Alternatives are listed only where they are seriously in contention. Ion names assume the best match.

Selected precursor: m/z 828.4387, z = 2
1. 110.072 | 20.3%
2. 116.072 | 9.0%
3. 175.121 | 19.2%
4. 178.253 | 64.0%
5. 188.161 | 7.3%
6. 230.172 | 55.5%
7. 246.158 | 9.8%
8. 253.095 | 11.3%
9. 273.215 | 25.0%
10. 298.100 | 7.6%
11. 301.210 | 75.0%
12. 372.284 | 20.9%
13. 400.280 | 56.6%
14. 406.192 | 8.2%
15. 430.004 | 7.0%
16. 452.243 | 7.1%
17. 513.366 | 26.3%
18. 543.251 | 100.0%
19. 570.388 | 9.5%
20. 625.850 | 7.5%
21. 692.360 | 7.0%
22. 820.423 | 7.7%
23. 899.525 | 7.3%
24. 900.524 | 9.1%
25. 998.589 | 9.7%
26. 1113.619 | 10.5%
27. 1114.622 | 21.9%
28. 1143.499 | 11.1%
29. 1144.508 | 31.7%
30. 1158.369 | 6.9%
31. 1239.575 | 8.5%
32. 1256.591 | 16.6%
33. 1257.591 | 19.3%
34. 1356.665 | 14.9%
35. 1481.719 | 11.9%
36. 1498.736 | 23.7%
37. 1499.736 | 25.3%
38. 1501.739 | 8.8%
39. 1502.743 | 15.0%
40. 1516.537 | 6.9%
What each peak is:
175.121 → y1
246.158 → y2
406.192 → y3
543.251 → y4
1143.499 → y10
1256.591 → y11
301.210 → b1
400.280 → b2
513.366 → b3
570.388 → b4
899.525 → b7
998.589 → b8
1113.619 → b9
625.850 → b10²⁺
1239.575 → y11-NH3
273.215 → a1
372.284 → a2
253.095 → int DH
298.100 → int HC[Carbamidomethyl]
110.072 → immonium H
230.172 → whole tag
1257.591 → y11 13C
Peptide call: [TMT6plex]-AVIGTNNVDHC[Carbamidomethyl]AR
How sure: 99%
Mods: a TMT 6/10/11-plex tag on the N-terminus and carbamidomethylation on C11
Mass error: +13.0 ppm
Matched intensity: 65%
Cleavages seen: 10 of 12
From protein: Formate dehydrogenase, alpha subunit (Dhaf_1398, B8FNS9)
Position in protein: 339-351
Taxon: Desulfitobacterium hafniense
Neutral mass: 1654.863 Da
Stretches of unproven order: T5-N7

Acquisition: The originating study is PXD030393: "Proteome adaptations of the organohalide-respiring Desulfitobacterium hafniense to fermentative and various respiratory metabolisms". The sample was obtained from Desulfitobacterium hafniense DCB-2. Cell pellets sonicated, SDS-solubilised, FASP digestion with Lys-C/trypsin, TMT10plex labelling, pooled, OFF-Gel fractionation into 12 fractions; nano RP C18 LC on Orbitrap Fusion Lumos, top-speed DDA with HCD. The sample: strain: DCB-2; material: cells; extract: OFF-Gel peptide fraction; fraction: 09. The protein sample was treated with trypsin for digestion. MS instrument: Orbitrap Fusion Lumos | fragmentation: HCD.